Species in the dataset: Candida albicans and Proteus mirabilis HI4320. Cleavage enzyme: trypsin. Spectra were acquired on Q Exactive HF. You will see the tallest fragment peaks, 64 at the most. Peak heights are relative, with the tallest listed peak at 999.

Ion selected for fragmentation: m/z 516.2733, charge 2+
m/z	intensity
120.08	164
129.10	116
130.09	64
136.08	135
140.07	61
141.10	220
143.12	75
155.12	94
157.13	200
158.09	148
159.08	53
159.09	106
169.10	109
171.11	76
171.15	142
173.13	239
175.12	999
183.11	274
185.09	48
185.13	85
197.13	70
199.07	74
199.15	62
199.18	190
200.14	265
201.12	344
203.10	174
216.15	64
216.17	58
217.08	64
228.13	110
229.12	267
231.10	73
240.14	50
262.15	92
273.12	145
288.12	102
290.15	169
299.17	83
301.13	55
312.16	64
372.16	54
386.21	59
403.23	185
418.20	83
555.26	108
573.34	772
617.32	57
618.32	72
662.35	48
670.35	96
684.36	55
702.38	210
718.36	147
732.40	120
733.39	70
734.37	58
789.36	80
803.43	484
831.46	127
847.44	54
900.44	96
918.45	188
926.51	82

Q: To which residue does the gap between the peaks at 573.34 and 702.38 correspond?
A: The observed gap, 129.04, agrees with the residue mass of glutamate (E), 129.04.

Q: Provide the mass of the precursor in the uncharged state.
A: The calculation (m/z − 1.00728) × 2 returns 1030.532 Da.

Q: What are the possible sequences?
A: LDTEGLIDR
Assignment confidence: firm

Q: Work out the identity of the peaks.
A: int GL-28 = 143.12, y1-17 = 158.09, int GL = 171.11, y1 = 175.12, int DT-18 = 199.07, a2 = 201.12, int TE-28 = 203.10, int DT = 217.08, b2 = 229.12, int TE = 231.10, y2-17 = 273.12, int TEG = 288.12, y2 = 290.15, b3-18 = 312.16, y3-17 = 386.21, y3 = 403.23, y5 = 573.34, y6-18 = 684.36, y6 = 702.38, y7 = 803.43, y8-18 = 900.44, y8 = 918.45

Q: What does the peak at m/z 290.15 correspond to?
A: The m/z 290.15 peak is y2, meaning the last 2 residues (DR), charge 1+.

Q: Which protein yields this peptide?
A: 3-oxoacyl-[acyl-carrier-protein] synthase 1 (fabB, B4EZG2, Proteus mirabilis), residues 54 to 62.

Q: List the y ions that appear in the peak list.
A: y1, y2, y3, y5, y6, y7 and y8.

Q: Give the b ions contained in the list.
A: b2.